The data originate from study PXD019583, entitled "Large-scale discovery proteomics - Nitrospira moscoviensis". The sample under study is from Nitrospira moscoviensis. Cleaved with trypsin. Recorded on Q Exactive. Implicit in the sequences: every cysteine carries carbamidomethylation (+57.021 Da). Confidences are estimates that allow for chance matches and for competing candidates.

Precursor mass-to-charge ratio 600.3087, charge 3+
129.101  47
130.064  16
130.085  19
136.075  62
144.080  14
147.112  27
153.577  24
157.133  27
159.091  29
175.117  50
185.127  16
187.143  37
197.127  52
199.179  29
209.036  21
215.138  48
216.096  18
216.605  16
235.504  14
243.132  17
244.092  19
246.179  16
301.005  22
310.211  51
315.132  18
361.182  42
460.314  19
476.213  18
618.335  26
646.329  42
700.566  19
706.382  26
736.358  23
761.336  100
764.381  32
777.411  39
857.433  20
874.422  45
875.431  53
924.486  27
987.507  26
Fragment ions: {"y1": 147.112, "y2": 246.179, "y4": 460.314, "y6": 706.382, "y7": 777.411, "y8": 924.486, "b6": 646.329, "b8": 875.431, "y1-H2O": 129.101, "y1-NH3": 130.085, "b8-H2O": 857.433, "a6": 618.335, "Y immonium": 136.075}
Candidates:
#1 AARPSYTQFAMDTLVK, probability 90%
PTMs: none
Chemical formula: C80H127N21O24S
Calculated mass: 1797.9084 Da
Error: -2.3 ppm
Matched intensity: 33%
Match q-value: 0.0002
Source protein: 1-deoxy-D-xylulose-5-phosphate synthase (dxs, A0A0K2G973)
Precursor neutral mass: 1797.904 Da
Residues whose order the peaks leave open: A1-Y6, T7-Q8, M11-D12, T13-L14